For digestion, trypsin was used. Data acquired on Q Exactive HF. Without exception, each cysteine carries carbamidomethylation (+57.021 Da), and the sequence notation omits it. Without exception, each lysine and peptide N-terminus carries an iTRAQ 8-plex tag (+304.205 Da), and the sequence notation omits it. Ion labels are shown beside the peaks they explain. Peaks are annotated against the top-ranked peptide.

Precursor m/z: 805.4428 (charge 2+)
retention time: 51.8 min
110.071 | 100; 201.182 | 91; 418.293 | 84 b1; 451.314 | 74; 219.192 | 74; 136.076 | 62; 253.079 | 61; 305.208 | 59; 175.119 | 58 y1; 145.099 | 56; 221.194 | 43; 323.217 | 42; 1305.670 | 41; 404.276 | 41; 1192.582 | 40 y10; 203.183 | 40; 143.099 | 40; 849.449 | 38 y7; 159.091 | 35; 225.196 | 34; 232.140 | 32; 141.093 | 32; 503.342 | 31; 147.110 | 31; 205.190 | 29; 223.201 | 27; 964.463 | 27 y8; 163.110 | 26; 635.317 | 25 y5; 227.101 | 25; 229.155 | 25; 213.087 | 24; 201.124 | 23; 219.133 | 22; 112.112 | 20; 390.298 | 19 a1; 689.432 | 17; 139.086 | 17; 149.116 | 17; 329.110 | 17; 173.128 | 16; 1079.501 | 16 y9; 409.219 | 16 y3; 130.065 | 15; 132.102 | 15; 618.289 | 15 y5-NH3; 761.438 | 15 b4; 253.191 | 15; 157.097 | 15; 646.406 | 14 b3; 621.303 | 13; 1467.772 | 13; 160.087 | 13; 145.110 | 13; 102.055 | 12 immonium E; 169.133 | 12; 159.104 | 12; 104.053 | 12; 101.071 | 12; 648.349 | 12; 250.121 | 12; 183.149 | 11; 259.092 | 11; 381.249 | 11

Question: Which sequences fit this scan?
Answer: ILDDTLPEFSR (99%)

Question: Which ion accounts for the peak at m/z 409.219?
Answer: m/z 409.219, ion y3, the last 3 residues (FSR), charge 1+.

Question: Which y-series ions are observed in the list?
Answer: y1, y3, y5, y7, y8, y9 and y10.